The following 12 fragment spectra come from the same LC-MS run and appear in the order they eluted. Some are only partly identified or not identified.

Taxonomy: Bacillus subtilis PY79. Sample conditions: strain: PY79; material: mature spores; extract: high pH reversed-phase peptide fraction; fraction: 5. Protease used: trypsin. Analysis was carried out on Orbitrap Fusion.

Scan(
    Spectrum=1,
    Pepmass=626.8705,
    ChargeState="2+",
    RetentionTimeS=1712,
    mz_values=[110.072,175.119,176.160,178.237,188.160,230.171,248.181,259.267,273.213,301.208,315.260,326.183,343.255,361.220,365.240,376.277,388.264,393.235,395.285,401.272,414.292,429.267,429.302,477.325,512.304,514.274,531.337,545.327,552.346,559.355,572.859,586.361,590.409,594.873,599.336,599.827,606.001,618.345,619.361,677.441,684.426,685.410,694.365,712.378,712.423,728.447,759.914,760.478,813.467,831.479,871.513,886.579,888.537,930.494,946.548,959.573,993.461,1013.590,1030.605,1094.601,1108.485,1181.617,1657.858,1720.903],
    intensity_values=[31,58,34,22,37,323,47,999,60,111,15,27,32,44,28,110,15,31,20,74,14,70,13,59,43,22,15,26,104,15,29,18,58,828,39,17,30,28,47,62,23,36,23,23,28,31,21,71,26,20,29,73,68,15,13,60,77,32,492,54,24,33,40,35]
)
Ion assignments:
230.171  tag ion
273.213  a1
301.208  b1
376.277  y1
401.272  a2
429.267  b2
477.325  y2
512.304  b3-CH4SO
590.409  y3
594.873  p-CH4SO++
599.336  b4-CH4SO
677.441  y4
712.423  b5-CH4SO
760.478  y5-CH4SO
813.467  b6-CH4SO
888.537  y6-CH4SO
Matches:
1. [TMT6plex]-AQM[Oxidation]SLTK[TMT6plex], fairly high, 85%

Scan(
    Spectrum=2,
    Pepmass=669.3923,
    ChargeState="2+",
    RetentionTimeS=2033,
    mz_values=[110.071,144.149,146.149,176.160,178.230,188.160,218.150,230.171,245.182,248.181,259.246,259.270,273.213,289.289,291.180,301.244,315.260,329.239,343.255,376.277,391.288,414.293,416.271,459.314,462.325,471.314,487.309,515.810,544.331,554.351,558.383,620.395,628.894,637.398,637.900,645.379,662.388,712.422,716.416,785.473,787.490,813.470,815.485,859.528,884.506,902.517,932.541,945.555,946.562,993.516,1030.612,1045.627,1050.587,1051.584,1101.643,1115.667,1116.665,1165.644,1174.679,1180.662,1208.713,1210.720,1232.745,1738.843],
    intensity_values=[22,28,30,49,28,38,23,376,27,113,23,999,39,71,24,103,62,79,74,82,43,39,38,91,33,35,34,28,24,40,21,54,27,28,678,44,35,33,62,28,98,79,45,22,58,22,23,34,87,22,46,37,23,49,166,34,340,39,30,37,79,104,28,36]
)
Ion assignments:
230.171  tag ion
301.244  a1
329.239  b1
376.277  y1
416.271  b2
459.314  a3
487.309  b3
544.331  b4
558.383  y3-CH4SO
637.398  p-CH4SO++
645.379  b5
716.416  b6
787.490  a7
815.485  b7
945.555  y8-CH4SO
Matches:
1. [TMT6plex]-VSAGTAVM[Oxidation]K[TMT6plex], fairly high, 90%

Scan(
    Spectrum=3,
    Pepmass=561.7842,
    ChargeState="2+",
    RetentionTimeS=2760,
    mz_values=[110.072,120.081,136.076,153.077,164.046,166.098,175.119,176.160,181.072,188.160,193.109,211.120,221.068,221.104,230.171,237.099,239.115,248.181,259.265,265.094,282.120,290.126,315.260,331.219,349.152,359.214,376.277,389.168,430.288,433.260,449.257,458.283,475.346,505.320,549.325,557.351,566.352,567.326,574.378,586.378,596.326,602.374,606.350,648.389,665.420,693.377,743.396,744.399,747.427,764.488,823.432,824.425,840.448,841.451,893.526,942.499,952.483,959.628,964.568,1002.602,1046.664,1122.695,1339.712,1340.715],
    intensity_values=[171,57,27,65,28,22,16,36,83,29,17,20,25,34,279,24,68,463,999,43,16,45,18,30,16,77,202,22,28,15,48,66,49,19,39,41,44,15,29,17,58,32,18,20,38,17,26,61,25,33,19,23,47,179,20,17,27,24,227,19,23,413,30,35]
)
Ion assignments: nothing assigned
Matches: unassigned

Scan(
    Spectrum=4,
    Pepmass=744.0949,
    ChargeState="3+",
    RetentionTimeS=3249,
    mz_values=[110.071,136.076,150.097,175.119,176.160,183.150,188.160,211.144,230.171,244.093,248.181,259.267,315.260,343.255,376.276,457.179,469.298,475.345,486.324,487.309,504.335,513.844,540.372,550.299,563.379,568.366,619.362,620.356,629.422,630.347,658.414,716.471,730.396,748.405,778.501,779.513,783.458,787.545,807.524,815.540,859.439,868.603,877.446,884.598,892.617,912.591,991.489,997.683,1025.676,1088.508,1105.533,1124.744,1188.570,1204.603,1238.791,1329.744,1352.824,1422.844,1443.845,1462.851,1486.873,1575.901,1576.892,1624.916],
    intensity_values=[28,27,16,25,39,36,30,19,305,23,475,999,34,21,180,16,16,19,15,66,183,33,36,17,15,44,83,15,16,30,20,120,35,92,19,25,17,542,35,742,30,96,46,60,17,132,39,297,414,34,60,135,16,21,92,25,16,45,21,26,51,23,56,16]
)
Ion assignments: nothing assigned
Matches: not identified

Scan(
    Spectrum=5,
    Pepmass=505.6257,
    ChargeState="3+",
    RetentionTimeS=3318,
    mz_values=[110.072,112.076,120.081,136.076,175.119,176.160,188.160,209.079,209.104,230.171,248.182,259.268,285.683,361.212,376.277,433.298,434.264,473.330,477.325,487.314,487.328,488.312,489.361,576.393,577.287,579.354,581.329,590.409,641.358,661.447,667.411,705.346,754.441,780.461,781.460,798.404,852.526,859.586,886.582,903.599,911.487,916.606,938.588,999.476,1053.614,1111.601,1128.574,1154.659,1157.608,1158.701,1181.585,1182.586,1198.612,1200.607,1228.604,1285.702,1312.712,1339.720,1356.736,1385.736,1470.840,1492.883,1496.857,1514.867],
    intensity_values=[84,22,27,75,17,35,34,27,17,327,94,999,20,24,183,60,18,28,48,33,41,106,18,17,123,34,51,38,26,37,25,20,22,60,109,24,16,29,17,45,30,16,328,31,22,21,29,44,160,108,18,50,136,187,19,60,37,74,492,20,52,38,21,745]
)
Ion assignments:
136.076  immonium Y
230.171  tag ion
376.277  y1
434.264  y5++
473.330  a3
489.361  y2
576.393  y3
1514.867  p
Matches:
1. [TMT6plex]-IASM[Oxidation]YQSIK[TMT6plex], very low, 25%

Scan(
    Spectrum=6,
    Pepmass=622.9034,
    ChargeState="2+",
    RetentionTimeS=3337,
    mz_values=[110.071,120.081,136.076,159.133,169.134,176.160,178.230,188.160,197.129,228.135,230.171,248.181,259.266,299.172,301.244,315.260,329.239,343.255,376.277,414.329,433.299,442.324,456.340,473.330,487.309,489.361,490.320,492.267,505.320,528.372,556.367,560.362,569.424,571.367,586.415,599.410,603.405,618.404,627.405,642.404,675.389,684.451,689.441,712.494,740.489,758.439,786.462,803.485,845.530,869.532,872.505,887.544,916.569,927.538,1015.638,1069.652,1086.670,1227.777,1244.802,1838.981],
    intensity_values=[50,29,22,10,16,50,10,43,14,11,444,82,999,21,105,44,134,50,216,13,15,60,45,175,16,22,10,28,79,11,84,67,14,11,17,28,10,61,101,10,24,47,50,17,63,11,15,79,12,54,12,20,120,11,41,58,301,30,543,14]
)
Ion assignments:
230.171  tag ion
299.172  internal-LNA
301.244  a1
329.239  b1
376.277  y1
414.329  a2
442.324  b2
487.309  y2-H2O
505.320  y2
528.372  a3
556.367  b3
599.410  a4
618.404  y3
627.405  b4
689.441  y4
712.494  a5
740.489  b5
786.462  y5-NH3
803.485  y5
869.532  b6
916.569  y6
1244.802  p
Matches:
1. [TMT6plex]-VLNAIEK[TMT6plex], fairly high, 90%

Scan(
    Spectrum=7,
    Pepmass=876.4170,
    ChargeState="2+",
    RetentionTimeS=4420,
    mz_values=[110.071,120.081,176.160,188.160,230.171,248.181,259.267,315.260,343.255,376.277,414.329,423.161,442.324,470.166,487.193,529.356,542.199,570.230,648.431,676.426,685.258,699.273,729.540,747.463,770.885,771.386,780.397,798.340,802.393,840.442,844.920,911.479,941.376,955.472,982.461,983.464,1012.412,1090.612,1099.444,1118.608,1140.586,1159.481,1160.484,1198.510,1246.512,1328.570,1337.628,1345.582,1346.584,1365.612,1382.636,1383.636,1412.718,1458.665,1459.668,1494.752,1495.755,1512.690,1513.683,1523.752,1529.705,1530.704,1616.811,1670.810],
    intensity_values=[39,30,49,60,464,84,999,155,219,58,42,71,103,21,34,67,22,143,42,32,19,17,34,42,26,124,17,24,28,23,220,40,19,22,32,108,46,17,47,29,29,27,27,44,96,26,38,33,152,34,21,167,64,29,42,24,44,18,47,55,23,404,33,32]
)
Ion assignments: nothing assigned
Matches: unidentified

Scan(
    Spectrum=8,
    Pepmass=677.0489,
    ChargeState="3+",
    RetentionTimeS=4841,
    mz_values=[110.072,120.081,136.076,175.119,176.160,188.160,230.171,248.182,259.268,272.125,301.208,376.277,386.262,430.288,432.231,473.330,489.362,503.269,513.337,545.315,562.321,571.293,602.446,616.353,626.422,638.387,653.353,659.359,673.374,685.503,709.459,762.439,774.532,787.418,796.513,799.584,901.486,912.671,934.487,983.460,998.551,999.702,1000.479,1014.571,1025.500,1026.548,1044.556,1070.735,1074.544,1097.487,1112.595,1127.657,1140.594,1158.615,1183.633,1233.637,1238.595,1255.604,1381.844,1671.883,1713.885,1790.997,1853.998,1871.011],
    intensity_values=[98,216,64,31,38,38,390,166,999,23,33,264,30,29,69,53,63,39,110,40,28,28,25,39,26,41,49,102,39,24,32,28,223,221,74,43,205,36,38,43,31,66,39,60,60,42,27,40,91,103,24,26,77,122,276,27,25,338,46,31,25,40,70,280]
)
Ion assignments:
110.072  immonium H
230.171  tag ion
376.277  y1
489.362  y2
503.269  b3
616.353  b4
626.422  y3
Matches:
1. [TMT6plex]-SGELTISEVEEHLK[TMT6plex], low, 60%

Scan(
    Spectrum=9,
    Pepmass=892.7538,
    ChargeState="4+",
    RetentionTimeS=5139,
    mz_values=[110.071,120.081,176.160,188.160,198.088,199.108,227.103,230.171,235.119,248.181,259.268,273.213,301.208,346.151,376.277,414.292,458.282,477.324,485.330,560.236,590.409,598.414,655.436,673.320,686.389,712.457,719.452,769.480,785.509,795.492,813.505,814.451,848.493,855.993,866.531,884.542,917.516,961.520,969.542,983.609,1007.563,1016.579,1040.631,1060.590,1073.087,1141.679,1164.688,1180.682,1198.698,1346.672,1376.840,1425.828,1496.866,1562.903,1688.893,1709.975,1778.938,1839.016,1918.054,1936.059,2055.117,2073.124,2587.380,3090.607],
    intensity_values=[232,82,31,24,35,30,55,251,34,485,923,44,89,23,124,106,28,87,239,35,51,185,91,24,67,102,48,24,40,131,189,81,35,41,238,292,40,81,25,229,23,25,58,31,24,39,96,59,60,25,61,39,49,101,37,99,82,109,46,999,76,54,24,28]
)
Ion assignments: nothing assigned
Matches: no peptide assigned

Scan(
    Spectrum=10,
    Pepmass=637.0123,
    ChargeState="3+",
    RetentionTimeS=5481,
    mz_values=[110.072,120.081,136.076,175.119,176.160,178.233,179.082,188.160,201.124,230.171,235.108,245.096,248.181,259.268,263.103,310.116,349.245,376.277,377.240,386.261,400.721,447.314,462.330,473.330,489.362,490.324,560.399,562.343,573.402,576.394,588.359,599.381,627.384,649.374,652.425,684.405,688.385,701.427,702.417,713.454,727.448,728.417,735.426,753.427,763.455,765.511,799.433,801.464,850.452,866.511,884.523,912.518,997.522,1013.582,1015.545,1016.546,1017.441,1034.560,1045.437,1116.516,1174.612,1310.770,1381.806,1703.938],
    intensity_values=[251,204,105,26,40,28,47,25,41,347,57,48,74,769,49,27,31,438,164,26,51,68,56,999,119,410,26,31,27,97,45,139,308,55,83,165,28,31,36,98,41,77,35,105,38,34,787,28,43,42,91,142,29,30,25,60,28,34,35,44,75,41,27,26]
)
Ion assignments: nothing assigned
Matches: no reliable match

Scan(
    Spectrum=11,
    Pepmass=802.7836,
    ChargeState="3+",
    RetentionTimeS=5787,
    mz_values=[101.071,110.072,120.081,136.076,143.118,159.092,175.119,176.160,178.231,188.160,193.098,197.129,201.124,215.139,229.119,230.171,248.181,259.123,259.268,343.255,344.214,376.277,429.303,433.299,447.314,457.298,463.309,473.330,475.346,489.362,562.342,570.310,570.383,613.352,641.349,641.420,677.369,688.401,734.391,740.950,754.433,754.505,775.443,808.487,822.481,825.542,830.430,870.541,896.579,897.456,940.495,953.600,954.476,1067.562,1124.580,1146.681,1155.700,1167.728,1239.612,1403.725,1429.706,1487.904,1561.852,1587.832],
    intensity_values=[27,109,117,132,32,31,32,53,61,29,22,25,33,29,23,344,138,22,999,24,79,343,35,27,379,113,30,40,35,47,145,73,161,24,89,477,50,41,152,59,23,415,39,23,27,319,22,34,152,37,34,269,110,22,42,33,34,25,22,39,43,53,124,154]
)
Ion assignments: nothing assigned
Matches: unknown
Seems to contain ions of: [TMT6plex]-NIIALAAGITDGLGYGDNAK[TMT6plex] (3+), giving y1 376.277, y2 447.314, b2 457.298, b3 570.383, b4 641.420, b5 754.505, b6 825.542, b7 896.579, b8 953.600, b10 1167.728

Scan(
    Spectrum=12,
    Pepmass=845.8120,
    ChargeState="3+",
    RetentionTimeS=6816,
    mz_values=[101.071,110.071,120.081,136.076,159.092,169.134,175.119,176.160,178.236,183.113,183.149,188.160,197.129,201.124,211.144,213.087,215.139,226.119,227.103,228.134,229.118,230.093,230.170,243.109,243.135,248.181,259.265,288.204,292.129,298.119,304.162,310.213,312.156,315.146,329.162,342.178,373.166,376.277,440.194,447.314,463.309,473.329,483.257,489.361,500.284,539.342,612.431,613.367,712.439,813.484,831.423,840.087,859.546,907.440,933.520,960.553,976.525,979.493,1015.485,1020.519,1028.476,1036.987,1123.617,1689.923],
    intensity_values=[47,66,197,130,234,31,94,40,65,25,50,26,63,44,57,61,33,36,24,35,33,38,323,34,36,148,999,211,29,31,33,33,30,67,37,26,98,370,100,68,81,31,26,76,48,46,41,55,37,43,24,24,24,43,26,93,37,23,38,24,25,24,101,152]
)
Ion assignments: nothing assigned
Matches: none found